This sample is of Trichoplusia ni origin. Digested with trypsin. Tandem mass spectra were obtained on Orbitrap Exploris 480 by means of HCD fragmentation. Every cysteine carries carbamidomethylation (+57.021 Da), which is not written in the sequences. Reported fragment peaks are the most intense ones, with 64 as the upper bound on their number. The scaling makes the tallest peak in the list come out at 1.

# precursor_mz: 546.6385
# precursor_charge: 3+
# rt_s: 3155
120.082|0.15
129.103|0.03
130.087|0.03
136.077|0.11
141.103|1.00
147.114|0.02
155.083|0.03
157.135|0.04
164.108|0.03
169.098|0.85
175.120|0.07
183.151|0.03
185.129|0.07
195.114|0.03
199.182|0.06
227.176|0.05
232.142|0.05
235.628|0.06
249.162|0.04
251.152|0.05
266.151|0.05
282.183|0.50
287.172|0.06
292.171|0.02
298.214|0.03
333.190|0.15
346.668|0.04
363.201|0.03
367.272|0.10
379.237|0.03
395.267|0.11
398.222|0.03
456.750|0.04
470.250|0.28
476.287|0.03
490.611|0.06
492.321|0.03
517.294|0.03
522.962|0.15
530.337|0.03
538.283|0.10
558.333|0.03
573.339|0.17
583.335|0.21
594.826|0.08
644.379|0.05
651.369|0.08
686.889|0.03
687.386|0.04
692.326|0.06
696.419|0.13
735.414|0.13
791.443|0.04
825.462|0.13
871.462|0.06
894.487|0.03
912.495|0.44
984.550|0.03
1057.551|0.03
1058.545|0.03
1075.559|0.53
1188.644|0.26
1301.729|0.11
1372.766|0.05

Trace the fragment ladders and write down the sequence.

The neutral mass of the precursor (m/z 546.6385, 3+) is 1636.894 Da.

y series, read from the C-terminus, beginning at water plus a proton (19.018):
y1 175.120: +156.102 = R
y2 232.142: +57.022 = G
y3 333.190: +101.048 = T
y4 470.250: +137.060 = H
y5 583.335: +113.085 = L/I
y6 696.419: +113.084 = L/I
y7 825.462: +129.043 = E
y8 912.495: +87.033 = S
y9 1075.559: +163.064 = Y
y10 1188.644: +113.085 = L/I
y11 1301.729: +113.085 = L/I
y12 1372.766: +71.037 = A
Final y -> MH+: 265.13 = a gap consistent with H + K, or H + Q

b series (read from the N-terminus; start 1.007, a proton):
b2 169.098: +168.091 = a gap consistent with A + P
b3 266.151: +97.053 = P

The steps fix [168.091]PALLYSELLHTGR, where a mass stands for residues that they leave open. L is written for L/I.

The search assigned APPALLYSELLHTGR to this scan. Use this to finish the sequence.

- AP: calculated 168.090, observed 168.091
Total: 1636.894 Da calculated, 1636.894 Da from the precursor.

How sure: 0.99
Peaks accounted for:
Y immonium	136.077
a2	141.103
internal AL-CO	157.135
b2	169.098
y1	175.120
internal AL	185.129
internal PP	195.114
internal LL-CO	199.182
internal LL	227.176
y2	232.142
y4^2+	235.628
internal LH	251.152
b3	266.151
internal PAL	282.183
y5^2+	292.171
internal ALL	298.214
y3	333.190
internal PPAL	379.237
internal PALL	395.267
y8^2+	456.750
y4	470.250
y13^3+	490.611
internal PPALL	492.321
y14^3+	522.962
y9^2+	538.283
internal PALLY	558.333
y5	583.335
y10^2+	594.826
y11^2+	651.369
y12^2+	686.889
y12^2+ 13C	687.386
y6	696.419
y13^2+	735.414
y7	825.462
y8-H2O	894.487
y8	912.495
y9-H2O	1057.551
y9	1075.559
y10	1188.644
y11	1301.729
y12	1372.766